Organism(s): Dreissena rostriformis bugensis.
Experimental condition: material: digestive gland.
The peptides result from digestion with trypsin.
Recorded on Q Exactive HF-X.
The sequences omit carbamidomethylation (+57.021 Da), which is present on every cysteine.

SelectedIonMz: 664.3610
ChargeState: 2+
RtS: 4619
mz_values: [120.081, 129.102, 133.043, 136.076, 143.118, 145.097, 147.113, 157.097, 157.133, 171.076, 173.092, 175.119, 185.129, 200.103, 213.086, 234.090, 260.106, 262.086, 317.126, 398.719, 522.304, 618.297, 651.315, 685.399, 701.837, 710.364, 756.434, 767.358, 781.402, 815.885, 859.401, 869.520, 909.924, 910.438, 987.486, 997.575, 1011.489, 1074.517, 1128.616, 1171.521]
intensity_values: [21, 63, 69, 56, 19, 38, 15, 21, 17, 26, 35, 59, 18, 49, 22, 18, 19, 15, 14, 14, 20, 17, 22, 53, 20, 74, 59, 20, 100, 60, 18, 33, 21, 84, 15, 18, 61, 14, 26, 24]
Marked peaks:
  175.12 y1
  685.40 y6
  756.43 y7
  869.52 y8
  997.58 y9
  1128.62 y10
  200.10 b2
Peptide candidates:
1) AQMQIAPVISNR (0.99)
Modifications: none
Mass error: -0.3 ppm
Cleavages seen: 6 of 11
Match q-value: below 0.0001
Protein: SKI-interacting protein SKIP SNW domain-containing protein (DPMN_096645, A0A9D4L9K2)
Position in protein: 28-39
Order not fixed by the main ion series: A1-Q2, P7-N11